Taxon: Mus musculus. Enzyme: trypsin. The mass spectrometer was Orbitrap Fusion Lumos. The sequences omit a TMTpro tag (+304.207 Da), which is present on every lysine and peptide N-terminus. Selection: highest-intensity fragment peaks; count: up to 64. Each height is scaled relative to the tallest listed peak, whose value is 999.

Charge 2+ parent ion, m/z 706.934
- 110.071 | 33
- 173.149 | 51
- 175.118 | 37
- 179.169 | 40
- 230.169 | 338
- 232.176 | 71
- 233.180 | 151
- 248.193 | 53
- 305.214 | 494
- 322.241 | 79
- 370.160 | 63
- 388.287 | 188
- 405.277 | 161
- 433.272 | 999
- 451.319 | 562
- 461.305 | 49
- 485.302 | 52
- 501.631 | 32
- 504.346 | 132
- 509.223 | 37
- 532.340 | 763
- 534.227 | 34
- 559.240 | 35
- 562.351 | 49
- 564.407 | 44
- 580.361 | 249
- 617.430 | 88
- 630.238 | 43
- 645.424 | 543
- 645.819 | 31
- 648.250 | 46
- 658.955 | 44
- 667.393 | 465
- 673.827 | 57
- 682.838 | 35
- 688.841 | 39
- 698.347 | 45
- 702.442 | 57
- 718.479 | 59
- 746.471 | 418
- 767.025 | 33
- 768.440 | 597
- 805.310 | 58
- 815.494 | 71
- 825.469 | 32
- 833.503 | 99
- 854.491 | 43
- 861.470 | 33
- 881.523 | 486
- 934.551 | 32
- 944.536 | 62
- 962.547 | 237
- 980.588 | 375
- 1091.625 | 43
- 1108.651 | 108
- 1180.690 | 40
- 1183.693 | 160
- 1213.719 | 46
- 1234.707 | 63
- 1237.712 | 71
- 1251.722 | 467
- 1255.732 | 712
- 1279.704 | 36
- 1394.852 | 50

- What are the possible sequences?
  QVLTSEK
Estimated probability: 99%

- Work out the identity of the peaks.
  cleaved tag 305.214
a1 405.277
b1 433.272
y1 451.319
a2 504.346
b2 532.340
y2-H2O 562.351
y2 580.361
a3 617.430
b3 645.424
y3 667.393
a4 718.479
b4 746.471
y4 768.440
b5-H2O 815.494
b5 833.503
y5 881.523
a6 934.551
b6-H2O 944.536
b6 962.547
y6 980.588

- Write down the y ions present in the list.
  y1, y2, y3, y4, y5 and y6.

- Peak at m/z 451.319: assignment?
  m/z 451.319 is y1: the last residue (K), charge 1+.

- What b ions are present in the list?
  b1, b2, b3, b4, b5 and b6.